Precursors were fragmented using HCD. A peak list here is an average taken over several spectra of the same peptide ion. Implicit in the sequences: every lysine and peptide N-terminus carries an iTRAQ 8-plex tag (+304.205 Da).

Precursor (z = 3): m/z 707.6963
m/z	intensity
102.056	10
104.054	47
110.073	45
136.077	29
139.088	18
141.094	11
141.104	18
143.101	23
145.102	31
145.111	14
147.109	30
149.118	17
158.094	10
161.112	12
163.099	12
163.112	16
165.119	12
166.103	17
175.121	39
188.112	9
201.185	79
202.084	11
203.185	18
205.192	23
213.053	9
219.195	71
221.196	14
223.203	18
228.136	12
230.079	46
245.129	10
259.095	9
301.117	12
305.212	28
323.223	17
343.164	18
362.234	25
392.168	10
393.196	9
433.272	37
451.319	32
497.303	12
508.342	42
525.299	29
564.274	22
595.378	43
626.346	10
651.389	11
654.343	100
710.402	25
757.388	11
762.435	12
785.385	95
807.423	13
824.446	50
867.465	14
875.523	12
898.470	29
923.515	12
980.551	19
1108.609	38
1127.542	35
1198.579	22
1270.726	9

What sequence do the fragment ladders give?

The precursor sits at m/z 707.6963 with charge 3+, so the neutral mass is 2120.067 Da.

The y ions, taken from the C-terminus, build up from water plus a proton (19.018):
y1 451.319: +432.301 = K(+304.21)
y2 508.342: +57.023 = G
y3 595.378: +87.036 = S
y4 710.402: +115.024 = D
y5 824.446: +114.044 = N
y6 923.515: +99.069 = V
MH+ minus the last y ion: 1197.56 = a gap, not read here

In the b series, reading runs from the N-terminus and begins at a proton (1.007):
b1 362.234: +361.227 = G with the terminal +304.21
b2 525.299: +163.065 = Y
b3 654.343: +129.044 = E
b4 785.385: +131.042 = M
b5 898.470: +113.085 = L/I
b7 1127.542: +229.072 = a gap that may be D + N (this step gives no order)
b8 1198.579: +71.037 = A

From these steps alone: GYEML[229.072]AVNDSGK. Mass does not tell L from I, so L stands for either.

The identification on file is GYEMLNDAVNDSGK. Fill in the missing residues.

229.072 Da is ND, whose residues add up to 229.070.
The whole peptide comes to 2120.067 Da, against 2120.067 measured.

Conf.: 99%
Fragment ions:
ion	m/z
Imm-E	102.056
Imm-M	104.054
Imm-Y	136.077
int(ND-CO)	202.084
int(LN)	228.136
int(ND)	230.079
int(ML)	245.129
int(NDA)	301.117
intact tag	305.212
int(LND)	343.164
b1	362.234
y1	451.319
a2	497.303
y2	508.342
b2	525.299
y3	595.378
a3	626.346
b3	654.343
y4	710.402
a4	757.388
b4	785.385
y5-NH3	807.423
y5	824.446
b5	898.470
y6	923.515
b7	1127.542
b8	1198.579